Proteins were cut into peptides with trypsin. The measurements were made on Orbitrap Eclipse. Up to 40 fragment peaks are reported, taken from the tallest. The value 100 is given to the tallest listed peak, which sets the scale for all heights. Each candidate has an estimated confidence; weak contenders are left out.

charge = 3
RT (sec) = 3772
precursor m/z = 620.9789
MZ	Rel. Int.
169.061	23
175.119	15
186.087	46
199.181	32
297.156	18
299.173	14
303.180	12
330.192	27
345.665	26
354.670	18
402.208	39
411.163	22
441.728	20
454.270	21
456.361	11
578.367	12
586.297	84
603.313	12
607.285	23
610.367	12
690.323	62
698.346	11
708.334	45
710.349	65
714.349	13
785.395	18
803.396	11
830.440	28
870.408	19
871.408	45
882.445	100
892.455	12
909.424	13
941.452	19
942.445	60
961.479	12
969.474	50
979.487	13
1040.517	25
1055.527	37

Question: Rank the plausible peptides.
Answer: HASDPVTIASPAQPGEAGR
Match probability: 99%

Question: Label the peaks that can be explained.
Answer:
m/z 175.119: y1
m/z 303.180: y3
m/z 586.297: y6
m/z 714.349: y7
m/z 785.395: y8
m/z 882.445: y9
m/z 441.728: y9^2+
m/z 969.474: y10
m/z 1040.517: y11
m/z 411.163: b4
m/z 607.285: b6
m/z 708.334: b7
m/z 354.670: b7^2+
m/z 892.455: b9
m/z 979.487: b10
m/z 690.323: b7-H2O
m/z 345.665: b7-H2O^2+
m/z 402.208: b8-H2O^2+
m/z 961.479: b10-H2O
m/z 297.156: int(PAQ)

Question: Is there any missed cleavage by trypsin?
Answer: No, none.

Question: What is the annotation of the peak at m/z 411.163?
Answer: Ion: b4. m/z: 411.163. Corresponds to the first 4 residues (HASD), charge 1+.

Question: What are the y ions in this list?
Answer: y1, y3, y6, y7, y8, y9, y10 and y11.

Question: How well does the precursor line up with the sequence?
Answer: The calculated m/z equals 620.9781; accordingly, the error equals +1.2 ppm.